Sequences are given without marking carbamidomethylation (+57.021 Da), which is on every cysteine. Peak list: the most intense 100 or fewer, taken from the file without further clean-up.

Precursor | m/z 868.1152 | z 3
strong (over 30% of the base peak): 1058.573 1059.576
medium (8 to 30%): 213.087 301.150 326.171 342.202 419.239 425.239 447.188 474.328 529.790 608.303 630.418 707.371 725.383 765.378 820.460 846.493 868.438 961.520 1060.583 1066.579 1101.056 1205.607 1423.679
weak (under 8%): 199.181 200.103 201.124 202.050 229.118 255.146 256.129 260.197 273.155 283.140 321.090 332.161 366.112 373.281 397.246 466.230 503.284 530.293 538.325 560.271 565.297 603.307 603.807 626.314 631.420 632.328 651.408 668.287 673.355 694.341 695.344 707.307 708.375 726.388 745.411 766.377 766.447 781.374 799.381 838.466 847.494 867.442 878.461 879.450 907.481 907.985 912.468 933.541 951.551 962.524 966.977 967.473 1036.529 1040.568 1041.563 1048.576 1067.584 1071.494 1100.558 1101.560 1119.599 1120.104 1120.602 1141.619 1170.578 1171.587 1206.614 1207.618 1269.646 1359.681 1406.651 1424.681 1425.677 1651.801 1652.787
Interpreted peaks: 200.10 -> b3 | 201.12 -> int VT | 213.09 -> int PD | 229.12 -> int DL | 256.13 -> int GTP | 260.20 -> y2 | 273.16 -> a4 | 283.14 -> b4-H2O | 301.15 -> b4 | 326.17 -> int PDL | 332.16 -> int IW(diox) | 342.20 -> int LLD | 366.11 -> int W(diox)M(ox) | 373.28 -> y3 | 425.24 -> int PDLV | 447.19 -> int DIW(diox) | 474.33 -> y4 | 529.79 -> y10++ | 530.29 -> y10++ isotope | 538.33 -> int PDLVL | 560.27 -> int LDIW(diox) | 603.31 -> y11++ | 603.81 -> y11++ isotope | 608.30 -> b7-H2O | 626.31 -> b7 | 630.42 -> y6 | 631.42 -> y6 isotope | 651.41 -> int PDLVLL | 707.37 -> b8-H2O | 708.38 -> b8-H2O isotope | 725.38 -> b8 | 726.39 -> b8 isotope | 820.46 -> b9-H2O | 838.47 -> b9 | 846.49 -> y8 | 847.49 -> y8 isotope | 933.54 -> b10-H2O | 951.55 -> b10 | 961.52 -> y9 | 962.52 -> y9 isotope | 1040.57 -> y10-H2O | 1041.56 -> y10-H2O isotope | 1048.58 -> b11-H2O | 1058.57 -> y10 | 1059.58 -> y10 isotope | 1060.58 -> y10 2nd isotope | 1066.58 -> b11 | 1067.58 -> b11 isotope | 1205.61 -> y11 | 1206.61 -> y11 isotope | 1207.62 -> y11 2nd isotope | 1359.68 -> y12-CH4SO | 1406.65 -> y12-NH3 | 1423.68 -> y12 | 1424.68 -> y12 isotope | 1425.68 -> y12 2nd isotope | 1651.80 -> y14
Match: AAGTPDLVLLDIW(diox)M(ox)PDTDGVTLLK
How sure: 0.90
Modified residues: dioxidation on W13 and oxidation on M14 | Monoisotopic mass: 2601.3248 Da | Cleavages seen: 16 of 23 | Source protein: Response regulator (ntrX, Q0K5H1) | Residues: 42-65 | Observed mass: 2601.324 Da | Order taken from the database: A1-G3, P5-L7, T17-D18, G19-V20, L23-K24

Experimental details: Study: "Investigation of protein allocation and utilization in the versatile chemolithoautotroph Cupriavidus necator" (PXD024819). The sample material stems from Cupriavidus necator H16. Recorded for this sample: strain: H16 (DSM 428); genome: GCA_000009285.2; material: whole cells; setting: chemostat steady state; medium: minimal medium, ammonium limitation (fructose carbon source); dilution rate: 0.25 per hour. Digestion enzyme: trypsin. Setup: Q Exactive HF, HCD.